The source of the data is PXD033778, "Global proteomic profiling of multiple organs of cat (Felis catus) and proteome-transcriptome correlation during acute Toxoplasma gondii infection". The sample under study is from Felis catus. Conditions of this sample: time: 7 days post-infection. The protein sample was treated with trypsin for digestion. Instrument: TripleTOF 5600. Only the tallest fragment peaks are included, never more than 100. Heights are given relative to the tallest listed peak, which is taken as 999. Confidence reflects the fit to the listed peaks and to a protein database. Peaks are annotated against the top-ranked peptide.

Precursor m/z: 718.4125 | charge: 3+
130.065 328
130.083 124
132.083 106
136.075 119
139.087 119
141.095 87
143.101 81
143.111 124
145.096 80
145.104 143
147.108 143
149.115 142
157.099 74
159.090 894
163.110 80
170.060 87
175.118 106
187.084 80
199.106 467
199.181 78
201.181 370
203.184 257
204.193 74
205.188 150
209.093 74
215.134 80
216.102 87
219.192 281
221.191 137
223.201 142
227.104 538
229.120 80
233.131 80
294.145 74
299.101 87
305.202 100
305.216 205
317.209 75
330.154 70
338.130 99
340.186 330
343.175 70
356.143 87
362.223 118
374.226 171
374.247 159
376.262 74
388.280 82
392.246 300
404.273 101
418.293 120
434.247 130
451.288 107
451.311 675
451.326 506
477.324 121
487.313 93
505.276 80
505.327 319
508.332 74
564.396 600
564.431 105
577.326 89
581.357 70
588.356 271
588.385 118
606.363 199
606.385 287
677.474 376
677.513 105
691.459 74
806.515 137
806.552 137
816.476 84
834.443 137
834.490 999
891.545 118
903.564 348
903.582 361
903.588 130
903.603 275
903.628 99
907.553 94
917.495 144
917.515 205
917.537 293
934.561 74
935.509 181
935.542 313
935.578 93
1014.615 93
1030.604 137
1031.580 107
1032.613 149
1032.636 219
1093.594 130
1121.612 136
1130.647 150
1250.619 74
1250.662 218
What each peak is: 451.311 is y1, 564.396 is y2, 677.474 is y3, 806.515 is y4, 903.582 is y5, 1032.613 is y6, 392.246 is b1, 505.327 is b2, 606.385 is b3, 834.490 is b5, 935.542 is b6, 1121.612 is b7, 1250.662 is b8, 1014.615 is y6-18, 487.313 is b2-18, 588.356 is b3-18, 816.476 is b5-18, 917.515 is b6-18, 477.324 is a2, 340.186 is internal PEL, 356.143 is internal EPE, 159.090 is imm W
Peptide matches: {"(+304.21)-SLTLDTWEPELLK(+304.21)": 0.99}
Modified residues: an iTRAQ 8-plex tag on the N-terminus and an iTRAQ 8-plex tag on K13 | Chemical formula: C85[13C]14H161N21[15N]2O29 | Precursor mass error: -3.9 ppm | Bond coverage: 11 of 12 | Species: Felis catus | Precursor neutral mass: 2152.216 Da